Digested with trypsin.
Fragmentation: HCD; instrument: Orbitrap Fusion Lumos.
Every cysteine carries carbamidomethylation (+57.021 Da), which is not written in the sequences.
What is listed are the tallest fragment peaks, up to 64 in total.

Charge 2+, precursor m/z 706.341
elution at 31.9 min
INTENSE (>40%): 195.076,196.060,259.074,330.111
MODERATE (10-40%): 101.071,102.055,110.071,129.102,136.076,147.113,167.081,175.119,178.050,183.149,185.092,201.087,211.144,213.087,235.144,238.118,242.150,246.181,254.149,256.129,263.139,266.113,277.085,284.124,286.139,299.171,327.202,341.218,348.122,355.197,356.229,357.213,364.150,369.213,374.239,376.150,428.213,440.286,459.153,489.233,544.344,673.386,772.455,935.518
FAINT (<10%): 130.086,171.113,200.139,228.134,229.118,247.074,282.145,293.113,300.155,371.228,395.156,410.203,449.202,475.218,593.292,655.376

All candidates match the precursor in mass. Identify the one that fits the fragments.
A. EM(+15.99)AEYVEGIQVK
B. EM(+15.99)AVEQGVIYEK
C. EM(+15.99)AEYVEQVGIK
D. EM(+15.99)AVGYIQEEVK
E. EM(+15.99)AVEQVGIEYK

Option A: EM(+15.99)AEYVEGIQVK. Matched b and y ion counts: 9 for A, 3 for B, 7 for C, 4 for D and 3 for E.

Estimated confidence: very high
What each peak is: 101.07 = Imm-Q, 102.06 = a1, 129.10 = y1-H2O, 130.09 = y1-NH3, 136.08 = Imm-Y, 147.11 = y1, 213.09 = b2-CH4SO, 246.18 = y2, 259.07 = b2-H2O, 277.09 = b2, 282.15 = int. EGI-H2O, 284.12 = b3-CH4SO, 286.14 = int. VEG, 299.17 = int. GIQ, 300.16 = int. EGI, 330.11 = b3-H2O, 341.22 = int. IQV, 348.12 = b3, 356.23 = y3-H2O, 357.21 = y3-NH3, 364.15 = int. AEY, 374.24 = y3, 428.21 = int. EGIQ, 449.20 = int. YVEG, 459.15 = b4-H2O, 544.34 = y5, 655.38 = y6-H2O, 673.39 = y6, 772.46 = y7, 935.52 = y8